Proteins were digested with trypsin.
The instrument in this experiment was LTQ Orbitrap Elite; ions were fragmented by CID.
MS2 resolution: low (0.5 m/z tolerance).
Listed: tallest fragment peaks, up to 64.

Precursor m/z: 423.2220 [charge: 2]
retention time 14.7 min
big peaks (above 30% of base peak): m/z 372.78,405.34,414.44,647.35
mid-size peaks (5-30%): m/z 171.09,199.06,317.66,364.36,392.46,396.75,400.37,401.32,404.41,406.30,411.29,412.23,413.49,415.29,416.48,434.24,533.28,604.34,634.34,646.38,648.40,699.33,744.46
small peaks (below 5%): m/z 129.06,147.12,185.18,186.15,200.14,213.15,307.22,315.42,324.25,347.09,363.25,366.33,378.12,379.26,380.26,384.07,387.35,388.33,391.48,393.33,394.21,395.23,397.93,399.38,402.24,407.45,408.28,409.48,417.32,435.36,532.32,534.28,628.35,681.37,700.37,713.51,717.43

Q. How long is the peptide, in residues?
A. Peptide length = 7 residues.

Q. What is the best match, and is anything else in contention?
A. QALEQEK (95%)

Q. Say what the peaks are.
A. y(1) = 147.12, y(4) = 533.28, y(5) = 646.38, y(6) = 717.43, y(5)-H2O = 628.35, b(6)-H2O = 681.37, p-H2O 2+ = 414.44, y(4) M+1 = 534.28

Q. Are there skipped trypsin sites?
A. No, none.

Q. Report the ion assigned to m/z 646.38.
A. m/z 646.38 is due to y(5), that is, the last 5 residues (LEQEK), charge 1+.

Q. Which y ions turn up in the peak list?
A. y1, y4, y5 and y6.

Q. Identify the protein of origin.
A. MobA/MobL protein (CDSMR_0008, A0A5E4DMP3), residues 243 to 249.